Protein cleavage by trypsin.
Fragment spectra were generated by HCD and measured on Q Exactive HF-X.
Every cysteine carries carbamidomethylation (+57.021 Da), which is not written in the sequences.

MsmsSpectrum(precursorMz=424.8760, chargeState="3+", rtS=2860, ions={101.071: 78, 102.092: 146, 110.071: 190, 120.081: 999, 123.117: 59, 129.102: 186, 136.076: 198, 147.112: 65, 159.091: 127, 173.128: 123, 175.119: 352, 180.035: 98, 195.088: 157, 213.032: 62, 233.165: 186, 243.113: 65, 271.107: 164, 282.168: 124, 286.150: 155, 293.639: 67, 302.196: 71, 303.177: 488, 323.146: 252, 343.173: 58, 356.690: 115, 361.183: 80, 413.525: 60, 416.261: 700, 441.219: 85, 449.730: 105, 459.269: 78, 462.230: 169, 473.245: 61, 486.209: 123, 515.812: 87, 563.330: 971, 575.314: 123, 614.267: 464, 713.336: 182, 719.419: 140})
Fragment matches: {"175.119": "y1", "361.183": "y3", "462.230": "y4", "575.314": "y5", "356.690": "y6^2+", "449.730": "y7^2+", "286.150": "y2-H2O", "343.173": "y3-H2O", "441.219": "y7-NH3^2+", "110.071": "imm. H", "136.076": "imm. Y", "159.091": "imm. W"}
Shortlist:
1. NPYWHLTGER (confidence 99%)
Modified residues: none
Precursor error: +1.1 ppm
Share of listed intensity explained: 22%
Backbone bonds with an ion: 6 of 9
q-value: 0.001
Precursor neutral mass: 1271.606 Da